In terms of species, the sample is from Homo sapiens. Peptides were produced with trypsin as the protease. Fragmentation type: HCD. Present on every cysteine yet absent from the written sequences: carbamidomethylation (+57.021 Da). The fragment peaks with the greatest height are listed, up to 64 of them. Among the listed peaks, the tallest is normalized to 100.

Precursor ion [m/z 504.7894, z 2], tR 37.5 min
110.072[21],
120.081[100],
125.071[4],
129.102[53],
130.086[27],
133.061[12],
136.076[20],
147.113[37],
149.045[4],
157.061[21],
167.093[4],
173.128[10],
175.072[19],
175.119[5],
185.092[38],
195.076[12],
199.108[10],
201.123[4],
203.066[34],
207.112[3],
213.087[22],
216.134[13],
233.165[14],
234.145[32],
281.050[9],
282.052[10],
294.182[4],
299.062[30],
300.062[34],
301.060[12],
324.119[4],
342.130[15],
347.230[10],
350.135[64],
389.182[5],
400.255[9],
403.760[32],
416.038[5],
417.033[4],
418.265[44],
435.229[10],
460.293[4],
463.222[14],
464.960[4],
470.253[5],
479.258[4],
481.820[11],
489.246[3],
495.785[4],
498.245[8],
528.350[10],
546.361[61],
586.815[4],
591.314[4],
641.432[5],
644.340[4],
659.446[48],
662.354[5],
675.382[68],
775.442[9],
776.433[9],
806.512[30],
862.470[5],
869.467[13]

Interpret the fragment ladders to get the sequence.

The precursor at m/z 504.7894, charge 2+, has a neutral mass of 1007.564 Da.

y series (read from the C-terminus; start 19.018, water plus a proton):
y1 147.113: +128.095 = K
y2 234.145: +87.032 = S
y3 347.230: +113.085 = L/I
y4 418.265: +71.035 = A
y5 546.361: +128.096 = K
y6 659.446: +113.085 = L/I
y7 806.512: +147.066 = F
Final y -> MH+: 202.06 = a gap that fits A + M, or D + S (order open)

b series, N-terminal end first, starting from the mass of a proton (1.007):
b2 203.066: +202.059 = a gap that fits A + M, or D + S (order open)
b3 350.135: +147.069 = F
b4 463.222: +113.087 = L/I
b5 591.314: +128.092 = K
b6 662.354: +71.040 = A
b7 775.442: +113.088 = L/I
b8 862.470: +87.028 = S
Delta mass, final b ion to full peptide (MH+ minus water): 128.09 = K

Reading, N- to C-terminus: {202.059}FLKALSK (unresolved stretches are given as masses). L = Leu or Ile.

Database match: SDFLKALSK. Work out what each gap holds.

Gap 202.059 -> SD (202.059)
Peptide mass: 1007.565 Da (calculated).

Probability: 0.99
What each peak is: 120.08 F immonium | 129.10 y1-H2O+ | 130.09 y1-NH3+ | 147.11 y1+ | 175.07 a2+ | 201.12 y4-NH3++ | 203.07 b2+ | 216.13 y2-H2O+ | 234.15 y2+ | 347.23 y3+ | 350.14 b3+ | 400.26 y4-H2O+ | 403.76 y7++ | 418.27 y4+ | 460.29 int FLKA | 463.22 b4+ | 495.79 precursor-H2O++ | 528.35 y5-H2O+ | 546.36 y5+ | 591.31 b5+ | 641.43 y6-H2O+ | 644.34 b6-H2O+ | 659.45 y6+ | 662.35 b6+ | 775.44 b7+ | 806.51 y7+ | 862.47 b8+